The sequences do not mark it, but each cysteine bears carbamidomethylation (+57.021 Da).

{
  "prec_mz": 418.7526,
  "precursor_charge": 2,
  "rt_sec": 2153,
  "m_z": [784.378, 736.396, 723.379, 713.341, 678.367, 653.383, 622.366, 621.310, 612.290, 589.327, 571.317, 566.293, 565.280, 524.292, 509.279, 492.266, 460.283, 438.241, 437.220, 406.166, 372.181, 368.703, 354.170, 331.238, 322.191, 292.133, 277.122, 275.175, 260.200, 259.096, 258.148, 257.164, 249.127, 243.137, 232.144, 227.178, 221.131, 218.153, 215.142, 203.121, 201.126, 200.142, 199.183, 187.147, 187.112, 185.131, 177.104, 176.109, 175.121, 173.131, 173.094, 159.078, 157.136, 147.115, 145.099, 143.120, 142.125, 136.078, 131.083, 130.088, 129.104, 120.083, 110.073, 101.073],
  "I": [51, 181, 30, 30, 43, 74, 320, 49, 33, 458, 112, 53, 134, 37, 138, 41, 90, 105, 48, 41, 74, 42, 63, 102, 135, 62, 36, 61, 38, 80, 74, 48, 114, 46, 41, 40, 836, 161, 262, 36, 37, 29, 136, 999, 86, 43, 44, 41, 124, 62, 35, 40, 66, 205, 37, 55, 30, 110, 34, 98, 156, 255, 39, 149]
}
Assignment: TLLAYQK
Confidence in the match: very high
Close rivals: none found
PTMs: none | Formula: C39H65N9O11 | Theoretical neutral mass: 835.4804 Da | Precursor error: +12.3 ppm | Explained intensity: 37% | Bonds covered: 5 of 6 | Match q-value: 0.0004 | Residues the ladder does not order: T1-L2
Fragment annotation: 187.15 = a2, 622.37 = y5, 215.14 = b2, 147.12 = y1, 129.10 = y1-H2O, 101.07 = imm. Q, 509.28 = y4, 136.08 = imm. Y, 438.24 = y3, 130.09 = y1-NH3, 258.15 = y2-NH3, 275.18 = y2, 257.16 = y2-H2O
Probably co-isolated: TFEELAK [z=2] - 218.15 = y2, 249.13 = b2, 331.24 = y3, 460.28 = y4, 589.33 = y5, 736.40 = y6

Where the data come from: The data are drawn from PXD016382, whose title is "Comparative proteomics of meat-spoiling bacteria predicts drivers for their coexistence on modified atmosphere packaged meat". The protease here was trypsin. Note that the data were acquired on Q Exactive HF-X with HCD fragmentation.